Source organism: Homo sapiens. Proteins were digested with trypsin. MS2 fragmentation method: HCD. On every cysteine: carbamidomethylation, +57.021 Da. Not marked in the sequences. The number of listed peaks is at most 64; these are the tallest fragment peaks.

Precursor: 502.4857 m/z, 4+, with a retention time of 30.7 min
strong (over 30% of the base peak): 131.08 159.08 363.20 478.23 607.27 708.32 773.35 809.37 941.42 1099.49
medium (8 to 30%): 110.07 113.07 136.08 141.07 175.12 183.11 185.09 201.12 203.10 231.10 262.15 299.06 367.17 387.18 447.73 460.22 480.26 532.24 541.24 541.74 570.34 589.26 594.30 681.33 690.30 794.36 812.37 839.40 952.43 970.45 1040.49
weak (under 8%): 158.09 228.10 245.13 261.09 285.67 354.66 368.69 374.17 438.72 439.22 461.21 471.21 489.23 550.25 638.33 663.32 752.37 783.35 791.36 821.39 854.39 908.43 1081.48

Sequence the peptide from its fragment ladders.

Precursor neutral mass is 2005.914 Da (m/z 502.4857, charge state 4+).

y fragments, read from the C-terminus, starting with one water and one proton (19.018):
y1 175.12: +156.10 = R
y2 262.15: +87.03 = S
y3 363.20: +101.05 = T
y4 478.23: +115.03 = D
y5 607.27: +129.04 = E
y6 708.32: +101.05 = T
y7 809.37: +101.05 = T
y8 908.43: +99.06 = V
Difference between MH+ and the last y ion: 1098.49 = a gap (residues unknown)

The b series is read from the N-terminus and starts from a proton (1.007):
b2 159.08: +158.07 = perhaps A + S, or G + T (order unknown)
b 638.33: +479.25 = a gap (residues unknown)
b 752.37: +114.04 = N
b 839.40: +87.03 = S
b 970.45: +131.05 = M
b 1099.49: +129.04 = E

Reading, N- to C-terminus: [158.07 Da][479.25 Da]NSMEVTTEDTSR (unresolved stretches are given as masses).

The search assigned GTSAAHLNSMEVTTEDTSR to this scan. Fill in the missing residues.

GT weighs 158.069, for the gap of 158.07.
SAAHL weighs 479.249, for the gap of 479.25.
Calculated mass 2005.901 Da; observed 2005.914 Da.

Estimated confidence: very high
Assignments:
- y1, 175.12
- y2, 262.15
- y3, 363.20
- y4, 478.23
- y5, 607.27
- y6, 708.32
- y6^2+, 354.66
- y7, 809.37
- y8, 908.43
- b2, 159.08
- b7, 638.33
- b8, 752.37
- b9, 839.40
- b10, 970.45
- b11, 1099.49
- b11^2+, 550.25
- y1-NH3, 158.09
- y2-NH3, 245.13
- y4-H2O, 460.22
- y5-H2O, 589.26
- y6-H2O, 690.30
- y7-H2O, 791.36
- b2-H2O, 141.07
- b3-H2O, 228.10
- b9-H2O, 821.39
- b10-H2O, 952.43
- b11-H2O, 1081.48
- b11-H2O^2+, 541.24
- a2, 131.08
- int. VT-H2O, 183.11
- int. TT-H2O, 185.09
- int. VT, 201.12
- int. TT, 203.10
- int. TE, 231.10
- int. ME, 261.09
- int. SAAH, 367.17
- int. MEVT, 461.21
- imm. H, 110.07
- b11-H2O^2+ isotope, 541.74